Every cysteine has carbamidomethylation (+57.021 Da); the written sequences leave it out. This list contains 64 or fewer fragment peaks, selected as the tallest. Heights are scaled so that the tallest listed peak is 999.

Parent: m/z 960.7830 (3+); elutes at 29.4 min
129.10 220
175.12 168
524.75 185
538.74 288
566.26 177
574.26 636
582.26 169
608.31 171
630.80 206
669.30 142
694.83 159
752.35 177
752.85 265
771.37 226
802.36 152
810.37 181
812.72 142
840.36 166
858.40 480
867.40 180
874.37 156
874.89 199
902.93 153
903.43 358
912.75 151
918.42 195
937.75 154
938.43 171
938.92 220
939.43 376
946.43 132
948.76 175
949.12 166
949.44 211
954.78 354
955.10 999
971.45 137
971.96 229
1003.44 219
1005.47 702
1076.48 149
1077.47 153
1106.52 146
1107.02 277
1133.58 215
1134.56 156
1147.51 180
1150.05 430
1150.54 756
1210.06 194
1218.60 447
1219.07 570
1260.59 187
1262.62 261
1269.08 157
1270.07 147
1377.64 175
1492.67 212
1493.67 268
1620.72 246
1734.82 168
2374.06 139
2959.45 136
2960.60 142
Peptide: AGNTTHSGNVHAIQDDEKFSYGTAGFR, probability 0.99
Mods: none
Calculated monoisotopic mass: 2879.3223 Da
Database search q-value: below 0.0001
Protein: Phosphoacetylglucosamine mutase (pgm-3, Q19680)
Location: 12-38
Taxon: Caenorhabditis elegans
Precursor neutral mass: 2879.327 Da
Order not shown by the fragments: A1-T4, T5-H6, G8-N9, G22-F26
Interpreted peaks: parent-NH3³⁺ 955.10; y9 1005.47; b12²⁺ 574.26; y8 858.40; y21²⁺ 1150.05; b10 939.43; parent-H2O³⁺ 954.78; b11²⁺ 538.74; y20²⁺ isotope 1107.02; y13 isotope 1493.67; b15²⁺ isotope 752.85; y11 1262.62; y14 1620.72; y17²⁺ isotope 971.96; y7 771.37; b18²⁺ isotope 938.92; b19-NH3²⁺ 1003.44; y10 1133.58; y13 1492.67; b13²⁺ 630.80; y22-NH3²⁺ 1210.06; b13 1260.59; y15²⁺ 867.40; b12 1147.51; b15²⁺ 752.35; y12 1377.64; y6 608.31; b18²⁺ 938.43; b6 582.26; y1 175.12; b9 840.36; b14²⁺ 694.83; y23²⁺ 1269.08; b17²⁺ 874.37; b11 isotope 1077.47; y16²⁺ 902.93; y14-NH3²⁺ 802.36; b11 1076.48; y20²⁺ 1106.52; b7 669.30; y17²⁺ 971.45

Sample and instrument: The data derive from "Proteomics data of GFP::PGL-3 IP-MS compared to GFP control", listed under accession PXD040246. Taxon: Caenorhabditis elegans. Proteolysis: trypsin. Data were collected with HCD fragmentation on Orbitrap Exploris 480.